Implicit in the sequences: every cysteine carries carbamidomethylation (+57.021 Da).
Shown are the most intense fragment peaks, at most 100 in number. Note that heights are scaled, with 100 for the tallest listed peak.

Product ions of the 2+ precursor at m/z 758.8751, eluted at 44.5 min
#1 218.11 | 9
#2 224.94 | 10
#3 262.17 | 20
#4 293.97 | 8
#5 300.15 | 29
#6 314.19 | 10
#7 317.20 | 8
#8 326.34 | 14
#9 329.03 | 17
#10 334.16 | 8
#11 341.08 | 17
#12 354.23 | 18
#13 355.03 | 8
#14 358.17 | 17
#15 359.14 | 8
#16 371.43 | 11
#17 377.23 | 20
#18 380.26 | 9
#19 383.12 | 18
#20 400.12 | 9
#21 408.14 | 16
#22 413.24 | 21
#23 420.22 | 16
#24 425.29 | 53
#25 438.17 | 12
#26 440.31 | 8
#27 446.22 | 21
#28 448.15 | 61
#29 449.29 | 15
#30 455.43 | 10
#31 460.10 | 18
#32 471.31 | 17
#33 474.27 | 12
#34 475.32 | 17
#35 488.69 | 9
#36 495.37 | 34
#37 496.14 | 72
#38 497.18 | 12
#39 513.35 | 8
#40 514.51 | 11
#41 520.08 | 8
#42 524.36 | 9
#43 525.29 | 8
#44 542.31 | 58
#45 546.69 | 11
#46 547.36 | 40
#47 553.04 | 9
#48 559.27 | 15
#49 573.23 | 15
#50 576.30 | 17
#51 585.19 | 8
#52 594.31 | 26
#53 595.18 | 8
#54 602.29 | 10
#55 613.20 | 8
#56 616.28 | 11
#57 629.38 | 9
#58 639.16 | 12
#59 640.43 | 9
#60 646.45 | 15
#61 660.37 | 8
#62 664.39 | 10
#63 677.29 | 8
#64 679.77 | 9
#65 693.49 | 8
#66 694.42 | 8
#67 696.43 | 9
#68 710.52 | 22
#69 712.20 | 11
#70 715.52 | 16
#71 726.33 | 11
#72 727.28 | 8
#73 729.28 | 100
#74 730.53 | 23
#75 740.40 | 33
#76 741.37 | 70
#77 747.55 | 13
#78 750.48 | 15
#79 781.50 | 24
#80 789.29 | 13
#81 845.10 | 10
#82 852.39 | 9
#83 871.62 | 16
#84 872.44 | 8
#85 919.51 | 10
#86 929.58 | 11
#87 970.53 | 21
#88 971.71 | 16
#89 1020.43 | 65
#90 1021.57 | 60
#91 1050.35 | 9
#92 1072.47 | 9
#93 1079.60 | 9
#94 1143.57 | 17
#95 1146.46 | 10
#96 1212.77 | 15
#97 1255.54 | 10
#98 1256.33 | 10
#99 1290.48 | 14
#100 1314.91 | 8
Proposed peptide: (pyro)-QQHAVVTGHWQDK (secure)
Modified residues: cyclisation to pyroglutamate on the N-terminus; Monoisotopic mass: 1515.7219 Da; Error: +9.1 ppm; Intensity explained: 17%; Bonds covered: 7 of 12; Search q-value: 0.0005; From protein: L-arabinose isomerase (araA, P58538); Protein's organism: Escherichia coli; Observed mass: 1515.736 Da
Marked peaks: 448.15 (b4), 547.36 (b5), 970.53 (y8), 262.17 (y2), 377.23 (b3), 576.30 (y4), 420.22 (a4), 971.71 (y8 iso1), 449.29 (b4 iso1), 646.45 (b6), 559.27 (y4-NH3), 747.55 (b7), 1255.54 (b11), 629.38 (b6-NH3), 694.42 (y12-H2O^2+)

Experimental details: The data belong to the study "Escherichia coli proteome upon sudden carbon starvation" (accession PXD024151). Material from Escherichia coli was analysed. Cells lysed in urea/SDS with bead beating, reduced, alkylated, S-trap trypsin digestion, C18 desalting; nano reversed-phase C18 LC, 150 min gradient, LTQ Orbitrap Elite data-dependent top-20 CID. Conditions of this sample: material: cells. Digestion: trypsin. MS/MS on LTQ Orbitrap Elite, fragmentation by CID. Expect fragment mass errors of up to 0.5 m/z.